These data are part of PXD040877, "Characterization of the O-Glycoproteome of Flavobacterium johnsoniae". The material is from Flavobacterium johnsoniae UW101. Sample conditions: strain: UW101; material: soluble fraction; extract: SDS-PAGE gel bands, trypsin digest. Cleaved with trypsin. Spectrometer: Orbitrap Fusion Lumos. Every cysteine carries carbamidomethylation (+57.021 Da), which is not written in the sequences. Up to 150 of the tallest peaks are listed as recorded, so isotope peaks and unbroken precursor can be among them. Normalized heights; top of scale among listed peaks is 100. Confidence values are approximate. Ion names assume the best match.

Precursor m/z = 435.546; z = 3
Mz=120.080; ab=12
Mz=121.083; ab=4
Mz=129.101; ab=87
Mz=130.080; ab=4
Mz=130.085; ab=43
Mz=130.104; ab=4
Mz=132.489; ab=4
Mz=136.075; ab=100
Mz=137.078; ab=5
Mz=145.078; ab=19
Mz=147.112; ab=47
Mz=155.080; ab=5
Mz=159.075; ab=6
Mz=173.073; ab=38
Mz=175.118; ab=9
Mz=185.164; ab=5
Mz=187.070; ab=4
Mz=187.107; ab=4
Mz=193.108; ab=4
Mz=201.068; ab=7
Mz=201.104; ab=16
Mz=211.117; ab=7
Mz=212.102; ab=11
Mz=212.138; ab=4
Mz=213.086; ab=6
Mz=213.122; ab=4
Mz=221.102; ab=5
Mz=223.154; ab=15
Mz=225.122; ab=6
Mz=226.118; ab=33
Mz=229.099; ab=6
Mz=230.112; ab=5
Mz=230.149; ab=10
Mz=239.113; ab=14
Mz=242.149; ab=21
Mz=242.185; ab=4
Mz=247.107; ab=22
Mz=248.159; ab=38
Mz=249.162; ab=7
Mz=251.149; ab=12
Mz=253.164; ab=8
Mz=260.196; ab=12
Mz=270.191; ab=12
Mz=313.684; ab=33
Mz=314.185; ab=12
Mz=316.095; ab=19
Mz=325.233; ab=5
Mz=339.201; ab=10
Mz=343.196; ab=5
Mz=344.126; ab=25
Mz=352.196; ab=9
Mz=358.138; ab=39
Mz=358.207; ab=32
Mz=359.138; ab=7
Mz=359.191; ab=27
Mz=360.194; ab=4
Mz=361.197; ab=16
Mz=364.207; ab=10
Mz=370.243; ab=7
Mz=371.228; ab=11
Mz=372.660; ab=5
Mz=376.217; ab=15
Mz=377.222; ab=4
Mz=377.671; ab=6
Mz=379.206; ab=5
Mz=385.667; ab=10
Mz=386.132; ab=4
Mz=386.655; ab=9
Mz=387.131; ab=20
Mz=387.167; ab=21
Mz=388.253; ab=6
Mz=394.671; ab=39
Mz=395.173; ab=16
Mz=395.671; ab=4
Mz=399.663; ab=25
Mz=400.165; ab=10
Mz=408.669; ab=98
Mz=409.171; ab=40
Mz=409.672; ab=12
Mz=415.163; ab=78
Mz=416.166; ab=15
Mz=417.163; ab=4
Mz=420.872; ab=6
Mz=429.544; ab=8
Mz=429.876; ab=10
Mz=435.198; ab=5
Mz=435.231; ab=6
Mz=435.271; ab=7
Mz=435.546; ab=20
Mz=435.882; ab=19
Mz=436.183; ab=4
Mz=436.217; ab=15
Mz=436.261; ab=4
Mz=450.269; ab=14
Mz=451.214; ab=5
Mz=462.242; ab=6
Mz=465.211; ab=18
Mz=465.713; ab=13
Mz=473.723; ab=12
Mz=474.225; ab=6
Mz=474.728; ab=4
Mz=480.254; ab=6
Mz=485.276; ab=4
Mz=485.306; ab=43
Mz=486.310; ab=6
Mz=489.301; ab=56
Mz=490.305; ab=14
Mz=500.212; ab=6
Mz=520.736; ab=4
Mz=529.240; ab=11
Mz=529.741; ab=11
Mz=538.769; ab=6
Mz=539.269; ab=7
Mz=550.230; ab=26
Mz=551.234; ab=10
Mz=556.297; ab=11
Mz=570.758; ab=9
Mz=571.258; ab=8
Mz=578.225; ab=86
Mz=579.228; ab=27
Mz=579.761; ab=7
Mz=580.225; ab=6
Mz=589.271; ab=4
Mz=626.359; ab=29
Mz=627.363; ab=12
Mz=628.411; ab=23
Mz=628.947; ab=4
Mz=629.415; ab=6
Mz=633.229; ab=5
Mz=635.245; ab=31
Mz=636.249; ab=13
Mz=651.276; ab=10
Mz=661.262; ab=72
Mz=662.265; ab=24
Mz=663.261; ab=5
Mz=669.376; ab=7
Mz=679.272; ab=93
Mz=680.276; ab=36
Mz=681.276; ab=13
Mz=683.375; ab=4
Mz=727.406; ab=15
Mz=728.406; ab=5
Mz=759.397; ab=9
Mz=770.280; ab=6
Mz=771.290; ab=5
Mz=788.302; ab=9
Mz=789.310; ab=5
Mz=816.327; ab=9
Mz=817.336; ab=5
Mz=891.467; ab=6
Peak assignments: 147.11 y1, 248.16 y2, 376.22 y3, 489.30 y4, 626.36 y5, 313.68 y5++, 727.41 y6, 364.21 y6++, 247.11 b2, 344.13 b3, 415.16 b4, 578.23 b5, 679.27 b6, 816.33 b7, 408.67 b7++, 465.21 b8++, 529.24 b9++, 579.76 b10++, 129.10 y1-H2O, 130.09 y1-NH3, 230.15 y2-H2O, 358.21 y3-H2O, 359.19 y3-NH3, 229.10 b2-H2O, 661.26 b6-H2O, 399.66 b7-H2O++, 570.76 b10-H2O++, 387.17 a4, 550.23 a5, 651.28 a6, 429.54 precursor-H2O+++, 435.55 precursor+++, 211.12 internal TH-CO, 212.10 internal QT-H2O, 221.10 internal TH-H2O, 223.15 internal HI-CO, 230.11 internal QT, 239.11 internal TH, 242.15 internal IQ, 251.15 internal HI, 343.20 internal IQT, 352.20 internal THI, 379.21 internal HIQ, 480.25 internal THIQ, 136.08 Y immonium, 130.10 y1-H2O iso1, 137.08 Y immonium iso1, 249.16 y2 iso1, 314.19 y5++ iso1, 360.19 y3-NH3 iso1, 377.22 y3 iso1, 400.17 b7-H2O++ iso1, 409.17 b7++ iso1, 409.67 b7++ iso2, 416.17 b4 iso1, 429.88 precursor-H2O+++ iso1, 435.88 precursor+++ iso1, 436.22 precursor+++ iso2, 465.71 b8++ iso1, 490.31 y4 iso1, 529.74 b9++ iso1, 551.23 a5 iso1, 571.26 b10-H2O++ iso1, 579.23 b5 iso1, 627.36 y5 iso1, 662.27 b6-H2O iso1, 680.28 b6 iso1, 681.28 b6 iso2, 728.41 y6 iso1, 817.34 b7 iso1
Ranked matches:
1. M[+15.9949]VD[-18.0106]AYTHIQTK | 0.80
2. something else | 0.20
Measured neutral mass: 1303.616 Da